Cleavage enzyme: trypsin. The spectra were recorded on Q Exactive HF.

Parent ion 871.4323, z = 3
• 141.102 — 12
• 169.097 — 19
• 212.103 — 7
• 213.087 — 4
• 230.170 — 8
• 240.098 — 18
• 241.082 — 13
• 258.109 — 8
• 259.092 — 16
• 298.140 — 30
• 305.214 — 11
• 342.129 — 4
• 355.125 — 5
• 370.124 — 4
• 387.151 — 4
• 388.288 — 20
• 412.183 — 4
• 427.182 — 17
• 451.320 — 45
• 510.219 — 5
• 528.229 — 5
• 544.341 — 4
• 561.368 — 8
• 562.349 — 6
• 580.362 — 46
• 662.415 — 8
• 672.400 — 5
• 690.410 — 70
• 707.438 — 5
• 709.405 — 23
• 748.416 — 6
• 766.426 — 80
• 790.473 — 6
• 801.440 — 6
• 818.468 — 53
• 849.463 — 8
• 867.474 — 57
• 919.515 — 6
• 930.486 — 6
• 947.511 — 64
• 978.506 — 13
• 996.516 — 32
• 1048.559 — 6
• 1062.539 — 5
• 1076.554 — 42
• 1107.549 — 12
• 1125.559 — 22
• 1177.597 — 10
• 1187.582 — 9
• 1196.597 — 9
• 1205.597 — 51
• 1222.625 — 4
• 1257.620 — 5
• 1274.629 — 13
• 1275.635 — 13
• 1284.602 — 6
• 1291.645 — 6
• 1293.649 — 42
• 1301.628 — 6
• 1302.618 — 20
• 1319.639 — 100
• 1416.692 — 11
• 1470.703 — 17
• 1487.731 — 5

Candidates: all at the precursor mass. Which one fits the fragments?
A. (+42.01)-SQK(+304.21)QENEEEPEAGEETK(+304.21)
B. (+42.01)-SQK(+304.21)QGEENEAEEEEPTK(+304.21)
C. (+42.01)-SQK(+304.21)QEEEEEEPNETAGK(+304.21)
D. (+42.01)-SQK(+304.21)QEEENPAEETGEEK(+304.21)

D, i.e. (+42.01)-SQK(+304.21)QEEENPAEETGEEK(+304.21). Number of matched b and y ions: 8 for A, 4 for B, 7 for C and 18 for D.

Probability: 99%
Interpreted peaks:
m/z 451.320: y1 +K(+304.21)
m/z 580.362: y2 +E
m/z 709.405: y3 +E
m/z 766.426: y4 +G
m/z 867.474: y5 +T
m/z 996.516: y6 +E
m/z 1125.559: y7 +E
m/z 1196.597: y8 +A
m/z 1293.649: y9 +P
m/z 258.109: b2 +(+42.01)-SQ
m/z 690.410: b3 +K(+304.21)
m/z 818.468: b4 +Q
m/z 947.511: b5 +E
m/z 1076.554: b6 +E
m/z 1205.597: b7 +E
m/z 1319.639: b8 +N
m/z 1416.692: b9 +P
m/z 1487.731: b10 +A
m/z 562.349: y2-H2O
m/z 748.416: y4-H2O
m/z 849.463: y5-H2O
m/z 978.506: y6-H2O
m/z 1107.549: y7-H2O
m/z 1275.635: y9-H2O
m/z 240.098: b2-H2O
m/z 241.082: b2-NH3
m/z 672.400: b3-H2O
m/z 801.440: b4-NH3
m/z 930.486: b5-NH3
m/z 1187.582: b7-H2O
m/z 1301.628: b8-H2O
m/z 1302.618: b8-NH3
m/z 1470.703: b10-NH3
m/z 662.415: a3
m/z 790.473: a4
m/z 919.515: a5
m/z 1048.559: a6
m/z 1177.597: a7
m/z 1291.645: a8
m/z 141.102: internal-PA-CO
m/z 169.097: internal-PA
m/z 212.103: internal-NP
m/z 259.092: internal-EE
m/z 298.140: internal-PAE
m/z 387.151: internal-QEE
m/z 412.183: internal-ENPA
m/z 427.182: internal-PAEE
m/z 528.229: internal-PAEET
m/z 561.368: internal-QK(+304.21)
m/z 305.214: cleaved tag